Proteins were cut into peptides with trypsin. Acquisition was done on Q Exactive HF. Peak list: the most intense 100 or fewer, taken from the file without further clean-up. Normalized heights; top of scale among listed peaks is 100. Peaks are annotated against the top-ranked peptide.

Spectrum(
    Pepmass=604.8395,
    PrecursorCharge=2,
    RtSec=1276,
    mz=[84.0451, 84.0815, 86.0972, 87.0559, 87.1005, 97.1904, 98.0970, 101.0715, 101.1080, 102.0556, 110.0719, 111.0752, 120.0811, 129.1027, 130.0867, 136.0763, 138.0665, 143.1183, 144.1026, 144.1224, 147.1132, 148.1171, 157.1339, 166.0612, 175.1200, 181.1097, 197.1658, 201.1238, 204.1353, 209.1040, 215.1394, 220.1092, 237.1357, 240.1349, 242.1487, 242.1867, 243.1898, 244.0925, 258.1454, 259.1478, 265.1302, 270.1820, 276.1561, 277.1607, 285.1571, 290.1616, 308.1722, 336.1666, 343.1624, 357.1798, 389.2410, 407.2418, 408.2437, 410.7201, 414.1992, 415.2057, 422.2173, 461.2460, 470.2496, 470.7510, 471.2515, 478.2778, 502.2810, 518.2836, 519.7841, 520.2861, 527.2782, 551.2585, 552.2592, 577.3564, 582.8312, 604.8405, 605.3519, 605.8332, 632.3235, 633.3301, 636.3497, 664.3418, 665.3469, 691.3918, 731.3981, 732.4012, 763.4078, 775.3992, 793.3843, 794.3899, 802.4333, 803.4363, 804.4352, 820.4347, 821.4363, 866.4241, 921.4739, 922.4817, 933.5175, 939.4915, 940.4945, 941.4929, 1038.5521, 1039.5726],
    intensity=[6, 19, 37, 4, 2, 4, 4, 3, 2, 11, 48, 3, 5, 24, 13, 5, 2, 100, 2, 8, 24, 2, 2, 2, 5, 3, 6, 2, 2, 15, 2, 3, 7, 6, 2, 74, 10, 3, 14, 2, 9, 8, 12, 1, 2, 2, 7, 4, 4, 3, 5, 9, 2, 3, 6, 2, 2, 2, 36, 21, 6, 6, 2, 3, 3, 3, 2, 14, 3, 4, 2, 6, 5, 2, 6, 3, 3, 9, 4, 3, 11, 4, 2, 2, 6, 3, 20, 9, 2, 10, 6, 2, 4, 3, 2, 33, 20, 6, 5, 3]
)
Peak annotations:
147.1132 y1 +K
276.1561 y2 +E
389.2410 y3 +I
518.2836 y4 +E
632.3235 y5 +N
731.3981 y6 +V
802.4333 y7 +A
939.4915 y8 +H
470.2496 y8++
1038.5521 y9 +V
519.7841 y9++
270.1820 b2 +[+57.0215]-LV
407.2418 b3 +H
478.2778 b4 +A
691.3918 b6 +VN
820.4347 b7 +E
410.7201 b7++
933.5175 b8 +I
129.1027 y1-H2O
130.0867 y1-NH3
258.1454 y2-H2O
921.4739 y8-H2O
461.2460 y8-H2O++
143.1183 a1
242.1867 a2
604.8405 precursor++
181.1097 internal HA-CO
209.1040 internal HA
237.1357 internal VH
244.0925 internal NE
285.1571 internal AVN
308.1722 internal VHA
343.1624 internal VNE
357.1798 internal NEI
414.1992 internal AVNE
422.2173 internal HAVN
84.0451 imm(E-H2O)
84.0815 imm(K-NH3)
86.0972 imm(L/I)
87.0559 imm(N)
101.1080 imm(K)
102.0556 imm(E)
110.0719 imm(H)
87.1005 imm(L/I) M+1
111.0752 imm(H) M+1
144.1224 a1 M+1
148.1171 y1 M+1
243.1898 a2 M+1
259.1478 y2-H2O M+1
277.1607 y2 M+1
408.2437 b3 M+1
415.2057 internal AVNE M+1
470.7510 y8++ M+1
471.2515 y8++ M+2
520.2861 y9++ M+1
633.3301 y5 M+1
732.4012 y6 M+1
803.4363 y7 M+1
804.4352 y7 M+2
821.4363 b7 M+1
922.4817 y8-H2O M+1
940.4945 y8 M+1
941.4929 y8 M+2
Candidate: [+57.0215]-LVHAVNEIEK
P(correct): 0.80
Precursor neutral mass: 1207.664 Da